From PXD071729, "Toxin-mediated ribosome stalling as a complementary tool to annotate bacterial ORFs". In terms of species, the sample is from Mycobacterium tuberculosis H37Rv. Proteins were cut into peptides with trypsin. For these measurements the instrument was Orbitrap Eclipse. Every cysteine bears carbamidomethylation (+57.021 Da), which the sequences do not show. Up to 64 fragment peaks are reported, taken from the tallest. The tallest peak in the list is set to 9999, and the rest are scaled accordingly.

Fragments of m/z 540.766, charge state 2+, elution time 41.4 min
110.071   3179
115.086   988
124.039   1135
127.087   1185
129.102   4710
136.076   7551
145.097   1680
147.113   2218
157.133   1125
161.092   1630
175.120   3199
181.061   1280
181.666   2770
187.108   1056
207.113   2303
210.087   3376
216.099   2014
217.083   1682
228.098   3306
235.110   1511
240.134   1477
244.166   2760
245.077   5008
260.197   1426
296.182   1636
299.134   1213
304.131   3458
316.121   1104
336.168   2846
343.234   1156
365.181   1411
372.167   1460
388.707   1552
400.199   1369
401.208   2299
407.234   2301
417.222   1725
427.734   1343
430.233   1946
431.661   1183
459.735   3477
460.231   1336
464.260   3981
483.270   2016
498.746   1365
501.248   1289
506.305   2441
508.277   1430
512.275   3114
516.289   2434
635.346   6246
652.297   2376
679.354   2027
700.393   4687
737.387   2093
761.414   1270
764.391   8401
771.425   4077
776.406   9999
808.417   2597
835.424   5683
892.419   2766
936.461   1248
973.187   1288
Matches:
1. GSTAEEVM[Oxidation]LK (almost certain)
Formula: C44H77N11O18S
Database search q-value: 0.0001
Protein match: Long-chain-fatty-acid--AMP ligase FadD26 (fadD26, P9WQ43)
Stretches of unproven order: G1-T3
Fragment matches: y1-H2O at 129.10 | y1 at 147.11 | b3-H2O at 228.10 | y2 at 260.20 | b4-H2O at 299.13 | y3-CH4SO at 343.23 | y3 at 407.23 | y8-H2O(2+) at 459.74 | y8-NH3(2+) at 460.23 | y4 at 506.31 | y5 at 635.35 | y6-CH4SO at 700.39 | y6 at 764.39 | y7-CH4SO at 771.43 | y7 at 835.42